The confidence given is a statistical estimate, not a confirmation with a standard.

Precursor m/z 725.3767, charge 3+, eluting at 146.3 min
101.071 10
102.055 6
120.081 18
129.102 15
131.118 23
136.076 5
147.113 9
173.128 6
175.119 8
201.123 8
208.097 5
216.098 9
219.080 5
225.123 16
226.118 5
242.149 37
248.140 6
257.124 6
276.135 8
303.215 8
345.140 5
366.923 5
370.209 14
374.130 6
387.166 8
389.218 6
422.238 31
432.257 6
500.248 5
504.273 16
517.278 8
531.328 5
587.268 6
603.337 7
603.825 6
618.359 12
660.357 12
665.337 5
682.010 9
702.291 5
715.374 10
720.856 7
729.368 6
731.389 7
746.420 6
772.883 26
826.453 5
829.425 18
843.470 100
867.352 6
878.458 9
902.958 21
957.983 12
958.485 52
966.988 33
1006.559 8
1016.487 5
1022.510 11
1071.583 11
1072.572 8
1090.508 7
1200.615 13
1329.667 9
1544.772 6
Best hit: IQQFLSQEELDPQSVERK (confidence 0.99)
Molecular formula: C94H152N26O33 | Calculated monoisotopic mass: 2173.1015 Da | Mass error: +3.1 ppm | Bond coverage: 15 of 17 | Protein match: ATP-binding cassette sub-family C member 3 (ABCC3, O15438) | Neutral mass: 2173.108 Da
Fragment ions:
  843.470 y7
  242.149 b2
  966.988 y16++
  422.238 y7++
  772.883 y13++
  902.958 y15++
  120.081 immonium F
  829.425 y14++
  225.123 b2-NH3
  129.102 y1-H2O
  370.209 b3
  1200.615 y10
  957.983 y16-H2O++
  618.359 y5
  1071.583 y9
  1022.510 y17-NH3++
  101.071 immonium Q
  1329.667 y11
  216.098 int(SQ)
  147.113 y1
  201.123 int(LS)
  303.215 y2
  276.135 int(QF)
  517.278 b4
  720.856 y12-NH3++
  389.218 int(QFL)
  729.368 y12++
  432.257 y3
  248.140 int(QF-CO)
  746.420 y6
  257.124 int(QQ)
  102.055 immonium E
  173.128 int(LS-CO)
  345.140 int(SQE)
  226.118 int(PQ)
  500.248 b4-NH3
  665.337 y11++
  531.328 y4

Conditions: The biological source of the sample is Homo sapiens. The data were collected using HCD fragmentation.